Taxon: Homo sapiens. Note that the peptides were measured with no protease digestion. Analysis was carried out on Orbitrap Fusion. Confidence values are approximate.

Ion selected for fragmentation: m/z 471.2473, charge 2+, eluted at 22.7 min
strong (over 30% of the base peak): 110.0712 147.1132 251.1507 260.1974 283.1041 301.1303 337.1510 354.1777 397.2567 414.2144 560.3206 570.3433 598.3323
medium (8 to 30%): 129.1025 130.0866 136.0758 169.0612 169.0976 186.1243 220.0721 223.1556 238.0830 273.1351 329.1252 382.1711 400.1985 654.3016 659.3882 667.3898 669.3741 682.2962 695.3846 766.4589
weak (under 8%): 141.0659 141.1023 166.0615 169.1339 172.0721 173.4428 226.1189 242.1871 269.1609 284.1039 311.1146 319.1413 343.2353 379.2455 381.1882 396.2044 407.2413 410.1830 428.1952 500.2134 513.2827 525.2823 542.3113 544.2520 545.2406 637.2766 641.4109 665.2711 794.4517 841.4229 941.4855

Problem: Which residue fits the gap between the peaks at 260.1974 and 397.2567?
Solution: The difference is 137.0593, which corresponds to histidine (H), residue mass 137.0589.

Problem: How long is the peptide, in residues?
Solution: A total of 8 residues.

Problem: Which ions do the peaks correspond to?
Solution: 147.1132 -> y(1) +K; 260.1974 -> y(2) +L; 397.2567 -> y(3) +H; 560.3206 -> y(4) +Y; 659.3882 -> y(5) +V; 169.0612 -> b(2) +(pyro)-QG; 283.1041 -> b(3) +N; 382.1711 -> b(4) +V; 545.2406 -> b(5) +Y; 682.2962 -> b(6) +H; 129.1025 -> y(1)-H2O; 130.0866 -> y(1)-NH3; 242.1871 -> y(2)-H2O; 379.2455 -> y(3)-H2O; 542.3113 -> y(4)-H2O; 665.2711 -> b(6)-NH3; 141.0659 -> a(2); 354.1777 -> a(4); 654.3016 -> a(6); 941.4855 -> prec; 172.0721 -> int. GN; 223.1556 -> int. HL-CO; 251.1507 -> int. HL; 273.1351 -> int. YH-CO; 301.1303 -> int. YH; 400.1985 -> int. VYH; 414.2144 -> int. YHL; 513.2827 -> int. VYHL; 110.0712 -> imm. H; 136.0758 -> imm. Y

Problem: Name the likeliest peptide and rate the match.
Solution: (pyro)-QGNVYHLK
Chance of being right: 0.99
Runners-up: none
Likely also present: SSRGPLPVK [z=2] - 343.2353 -> y(3); 598.3323 -> b(6); 695.3846 -> b(7); 794.4517 -> b(8)